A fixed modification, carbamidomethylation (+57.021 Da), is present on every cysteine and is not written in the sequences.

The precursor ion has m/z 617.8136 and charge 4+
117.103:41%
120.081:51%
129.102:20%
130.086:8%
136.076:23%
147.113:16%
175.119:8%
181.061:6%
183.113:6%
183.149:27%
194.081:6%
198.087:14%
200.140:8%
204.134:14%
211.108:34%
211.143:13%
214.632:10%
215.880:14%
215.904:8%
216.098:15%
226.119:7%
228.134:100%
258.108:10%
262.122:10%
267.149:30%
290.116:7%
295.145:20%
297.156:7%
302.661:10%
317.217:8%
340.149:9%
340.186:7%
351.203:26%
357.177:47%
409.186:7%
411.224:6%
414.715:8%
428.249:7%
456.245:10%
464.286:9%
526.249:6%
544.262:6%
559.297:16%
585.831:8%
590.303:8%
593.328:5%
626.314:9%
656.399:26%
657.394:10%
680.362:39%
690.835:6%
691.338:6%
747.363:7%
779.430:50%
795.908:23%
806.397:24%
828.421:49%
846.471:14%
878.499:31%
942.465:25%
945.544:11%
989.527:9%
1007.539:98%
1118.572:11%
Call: SQADYISIPIEGPYKPAHYRY
Conf.: fairly confident
Theoretical neutral mass: 2467.2172 Da
Explained intensity: 10%
Bond coverage: 5 of 20
Organism: Brachypodium distachyon
What each peak is: 806.397: y6 | 136.076: imm(Y) | 795.908: y13(2+) | 216.098: b2 | 198.087: b2-H2O | 626.314: y10(2+) | 691.338: y11(2+) M+1 | 690.835: y11(2+)
Probably co-isolated: VQEVVSEIFGK [z=2] - 147.113: y1 | 204.134: y2 | 228.134: b2 | 351.203: y3 | 357.177: b3 | 456.245: b4 | 464.286: y4 | 593.328: y5 | 680.362: y6 | 779.430: y7 | 878.499: y8 | 1007.539: y9

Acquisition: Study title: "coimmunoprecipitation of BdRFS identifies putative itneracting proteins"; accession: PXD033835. The sample derives from Brachypodium distachyon. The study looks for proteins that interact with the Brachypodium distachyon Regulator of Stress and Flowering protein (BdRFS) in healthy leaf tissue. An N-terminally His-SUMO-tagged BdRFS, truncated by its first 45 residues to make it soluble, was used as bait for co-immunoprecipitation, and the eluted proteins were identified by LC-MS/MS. Recorded for this sample: material: leaf; health: healthy; extract: co-immunoprecipitation eluate, in-gel trypsin digest. Digestion was done with trypsin. Instrument = Q Exactive HF; fragmentation = HCD.